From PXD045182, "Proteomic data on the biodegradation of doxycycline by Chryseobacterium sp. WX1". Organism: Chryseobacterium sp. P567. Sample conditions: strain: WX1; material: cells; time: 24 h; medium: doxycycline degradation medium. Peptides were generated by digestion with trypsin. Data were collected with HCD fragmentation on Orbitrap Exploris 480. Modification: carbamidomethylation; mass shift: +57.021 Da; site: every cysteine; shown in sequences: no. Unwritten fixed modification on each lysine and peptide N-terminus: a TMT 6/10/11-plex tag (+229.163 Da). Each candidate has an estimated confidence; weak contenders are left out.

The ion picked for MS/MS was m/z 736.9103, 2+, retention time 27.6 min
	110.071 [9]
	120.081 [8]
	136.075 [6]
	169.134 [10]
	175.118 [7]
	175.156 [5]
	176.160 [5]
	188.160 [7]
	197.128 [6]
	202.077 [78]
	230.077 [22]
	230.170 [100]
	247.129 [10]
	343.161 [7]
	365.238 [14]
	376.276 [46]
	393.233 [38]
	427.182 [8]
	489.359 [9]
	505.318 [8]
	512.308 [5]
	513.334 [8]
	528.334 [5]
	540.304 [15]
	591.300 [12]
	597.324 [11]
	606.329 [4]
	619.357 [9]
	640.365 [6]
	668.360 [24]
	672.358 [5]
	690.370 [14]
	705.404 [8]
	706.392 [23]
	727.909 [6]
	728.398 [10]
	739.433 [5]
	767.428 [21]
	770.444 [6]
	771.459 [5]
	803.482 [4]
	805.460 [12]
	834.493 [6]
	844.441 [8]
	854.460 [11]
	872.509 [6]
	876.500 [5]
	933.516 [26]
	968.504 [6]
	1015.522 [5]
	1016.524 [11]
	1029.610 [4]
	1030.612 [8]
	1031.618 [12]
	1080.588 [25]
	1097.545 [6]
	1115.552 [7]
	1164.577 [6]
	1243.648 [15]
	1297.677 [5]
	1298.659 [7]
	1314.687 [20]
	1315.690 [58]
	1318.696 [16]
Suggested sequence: YFGAVSNEK (99%)
Calculated mass: 1471.8077 Da
Cleavages seen: 8 of 8
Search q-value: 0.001
Measured neutral mass: 1471.806 Da
Residues the ladder does not order: none
Matched peaks: 376.28 is y1 +K, 505.32 is y2 +E, 619.36 is y3 +N, 706.39 is y4 +S, 805.46 is y5 +V, 876.50 is y6 +A, 933.52 is y7 +G, 1080.59 is y8 +F, 393.23 is b1 +Y, 540.30 is b2 +F, 597.32 is b3 +G, 668.36 is b4 +A, 767.43 is b5 +V, 854.46 is b6 +S, 968.50 is b7 +N, 1097.55 is b8 +E, 365.24 is a1, 512.31 is a2, 640.37 is a4, 739.43 is a5, 727.91 is precursor-H2O 2+, 728.40 is precursor-NH3 2+, 120.08 is immonium F, 136.08 is immonium Y, 230.17 is cleaved tag